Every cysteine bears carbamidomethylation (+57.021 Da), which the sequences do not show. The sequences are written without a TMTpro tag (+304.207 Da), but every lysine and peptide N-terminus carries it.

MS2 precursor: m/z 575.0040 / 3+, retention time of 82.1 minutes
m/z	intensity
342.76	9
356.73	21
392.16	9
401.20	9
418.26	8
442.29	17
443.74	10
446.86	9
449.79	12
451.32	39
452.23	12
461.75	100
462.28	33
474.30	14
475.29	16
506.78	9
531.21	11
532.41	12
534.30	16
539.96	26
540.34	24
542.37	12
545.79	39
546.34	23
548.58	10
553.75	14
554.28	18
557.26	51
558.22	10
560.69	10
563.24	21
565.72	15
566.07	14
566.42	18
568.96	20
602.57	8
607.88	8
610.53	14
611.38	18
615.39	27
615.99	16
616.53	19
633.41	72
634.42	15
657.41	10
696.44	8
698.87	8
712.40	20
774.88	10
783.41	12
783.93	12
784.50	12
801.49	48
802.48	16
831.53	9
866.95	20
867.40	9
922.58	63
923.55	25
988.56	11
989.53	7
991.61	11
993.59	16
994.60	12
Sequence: LGGTPAPLTHWLR
Est. probability: 0.99
Other possibilities: -
Calculated mass: 1721.9902 Da; Bonds covered: 11 of 12; From protein: Biotin-dependent 3-methylcrotonyl-coenzyme A carboxylase alpha1 subunit (KY5_2917, A0A291Q8X4); Location: 490-502; Protein's organism: Streptomyces formicae
Identified fragments: b6++ = 401.20, b1 = 418.26, b7++ = 449.79, y7++ = 461.75, y3 = 474.30, b2 = 475.29, b3 = 532.41, y9++ = 545.79, b9++ = 557.26, y4 = 611.38, b4-H2O = 615.39, b4 = 633.41, b4 isotope = 634.42, y5 = 712.40, b12++ = 774.88, b6 = 801.49, b6 isotope = 802.48, y7 = 922.58, y7 isotope = 923.55, y8 = 993.59, y8 isotope = 994.60

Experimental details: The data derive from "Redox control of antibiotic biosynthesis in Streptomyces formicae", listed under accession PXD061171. This sample is of Streptomyces formicae origin. Sample conditions: material: whole-cell biomass; medium: SFM agar; time: 5 days growth. Digestion enzyme: trypsin. Acquisition: CID on Orbitrap Eclipse. The fragment scans are low resolution (about ±0.5 m/z).